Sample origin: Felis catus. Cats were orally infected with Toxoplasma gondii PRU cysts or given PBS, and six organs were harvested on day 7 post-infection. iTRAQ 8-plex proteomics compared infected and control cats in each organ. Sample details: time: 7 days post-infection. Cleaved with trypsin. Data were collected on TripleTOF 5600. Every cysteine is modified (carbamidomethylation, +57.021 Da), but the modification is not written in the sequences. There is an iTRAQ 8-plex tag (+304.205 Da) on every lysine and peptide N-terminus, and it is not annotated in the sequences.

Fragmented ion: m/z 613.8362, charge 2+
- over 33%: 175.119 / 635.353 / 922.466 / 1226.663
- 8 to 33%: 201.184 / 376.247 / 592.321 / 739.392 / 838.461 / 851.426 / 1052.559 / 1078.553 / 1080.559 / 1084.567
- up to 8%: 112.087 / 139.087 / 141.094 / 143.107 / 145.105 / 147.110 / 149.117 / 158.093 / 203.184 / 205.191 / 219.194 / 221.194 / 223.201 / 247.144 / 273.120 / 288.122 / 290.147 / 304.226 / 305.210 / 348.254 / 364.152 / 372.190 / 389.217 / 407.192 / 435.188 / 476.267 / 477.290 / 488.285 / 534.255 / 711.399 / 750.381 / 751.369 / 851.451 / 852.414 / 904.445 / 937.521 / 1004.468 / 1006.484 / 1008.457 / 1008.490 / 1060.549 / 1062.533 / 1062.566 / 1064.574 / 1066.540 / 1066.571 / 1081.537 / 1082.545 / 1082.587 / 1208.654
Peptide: ATDFVVDR [99%]
Calculated mass: 1225.6610 Da; Matched intensity: 59%; Organism: Felis catus; Measured neutral mass: 1225.658 Da; Order not fixed by the main ion series: none
Labelled peaks: y(1) (175.12), y(2) (290.15), y(3) (389.22), y(4) (488.29), y(5) (635.35), y(6) (750.38), y(7) (851.43), b(1) (376.25), b(2) (477.29), b(3) (592.32), b(4) (739.39), b(5) (838.46), b(6) (937.52), b(7) (1052.56), y(1)-NH3 (158.09), y(2)-NH3 (273.12), y(3)-NH3 (372.19), a(1) (348.25), a(4) (711.40), precursor (1226.66), int. FV (247.14), int. TDF (364.15), immonium R-NH3 (112.09)